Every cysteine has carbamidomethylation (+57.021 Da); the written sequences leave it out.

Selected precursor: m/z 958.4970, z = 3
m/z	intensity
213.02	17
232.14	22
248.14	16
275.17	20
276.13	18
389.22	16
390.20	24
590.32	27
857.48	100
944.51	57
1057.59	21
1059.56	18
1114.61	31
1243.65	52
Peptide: QFLGQVDRPDVDFIEGLSPAVSIDQK
Estimated probability: 0.90
Mods: none; Calculated monoisotopic mass: 2872.4607 Da; Mass error: +3.0 ppm; Share of listed intensity explained: 74%; Bonds covered: 9 of 25; Neutral mass: 2872.469 Da
Fragment ions: [(248.14, "a2"), (275.17, "y2"), (276.13, "b2"), (389.22, "b3"), (390.20, "y3"), (590.32, "y5"), (857.48, "y8"), (1057.59, "y10"), (1114.61, "y11"), (1243.65, "y12")]

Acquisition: Sample species: Microbacterium sp. Sample conditions: strain: Viu2A. Proteins were cut into peptides with trypsin. The instrument in this experiment was Q Exactive HF.